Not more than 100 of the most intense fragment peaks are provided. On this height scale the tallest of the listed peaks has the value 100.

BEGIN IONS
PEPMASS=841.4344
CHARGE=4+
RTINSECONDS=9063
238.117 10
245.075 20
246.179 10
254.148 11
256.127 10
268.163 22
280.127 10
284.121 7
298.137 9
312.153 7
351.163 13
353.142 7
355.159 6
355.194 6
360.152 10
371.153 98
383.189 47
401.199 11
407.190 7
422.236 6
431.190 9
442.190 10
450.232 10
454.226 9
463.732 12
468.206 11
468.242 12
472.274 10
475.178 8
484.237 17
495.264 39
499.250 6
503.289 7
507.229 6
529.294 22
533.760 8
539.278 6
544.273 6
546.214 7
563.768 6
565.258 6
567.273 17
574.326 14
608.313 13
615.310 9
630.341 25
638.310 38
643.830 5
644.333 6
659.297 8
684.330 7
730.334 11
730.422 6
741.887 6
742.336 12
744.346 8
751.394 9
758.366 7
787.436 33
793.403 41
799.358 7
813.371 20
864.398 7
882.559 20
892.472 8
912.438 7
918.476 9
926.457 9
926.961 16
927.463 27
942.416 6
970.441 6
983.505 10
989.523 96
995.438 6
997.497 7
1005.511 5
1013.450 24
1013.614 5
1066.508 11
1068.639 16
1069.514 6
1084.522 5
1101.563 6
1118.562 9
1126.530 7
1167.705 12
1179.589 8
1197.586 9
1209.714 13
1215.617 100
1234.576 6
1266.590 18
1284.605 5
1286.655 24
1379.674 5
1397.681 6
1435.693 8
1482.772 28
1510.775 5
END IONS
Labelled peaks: 1215.617 y11; 371.153 internal PSAD; 989.523 y9; 383.189 internal PAVD; 793.403 y7; 495.264 y9(2+); 1482.772 y14; 927.463 y18(2+) 13C; 630.341 y6; 1013.450 b10; 1286.655 y12; 268.163 internal PAV; 529.294 y5; 1266.590 b13-H2O; 567.273 internal PSADPV; 926.961 y18(2+); 351.163 b4-H2O; 608.313 y11(2+); 468.242 b5; 468.206 internal PSADP; 280.127 b3-H2O; 360.152 internal DPF; 983.505 y19(2+); 472.274 y4; 256.127 internal PSA; 246.179 y2; 450.232 b5-H2O; 238.117 internal PSA-H2O; 615.310 internal PFDALA; 298.137 b3; 1118.562 y10; 431.190 internal PFDA; 892.472 y8; 475.178 internal DPFD; 284.121 internal ADP; 312.153 internal VDP; 1126.530 b11; 741.887 y14(2+); 942.416 b9; 995.438 b10-H2O; 644.333 y12(2+) 13C; 565.258 b6-H2O; 544.273 internal PFDAL; 1397.681 b14; 643.830 y12(2+); 1284.605 b13; 1510.775 b15; 1379.674 b14-H2O
Possible sequences:
1. EAPAVDPFDALASILPSADPVAPEPVYTGPEVK: 0.99
PTMs: none
Elemental formula: C154H236N34O50
Precursor error: +3.4 ppm
Explained intensity: 64%
Bond coverage: 19 of 32
Taxon: Sparus aurata
Residues whose order the peaks leave open: E1-P3, A4-V5, D6-D9, A12-S13, P16-D19, P20-V21, P30-E31, V32-K33
Probable second peptide in the scan: DELGASAILTISLDNSMGGVATQVR/3 at m/z 840.10, with 245.075 b2; 503.289 y4; 574.326 y5; 787.436 y8; 918.476 y9; 1005.511 y10; 1234.576 y12

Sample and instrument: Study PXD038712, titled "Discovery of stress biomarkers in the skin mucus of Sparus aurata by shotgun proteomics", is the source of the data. Species of origin: Sparus aurata. Cleaved with trypsin. For these measurements the instrument was Q Exactive.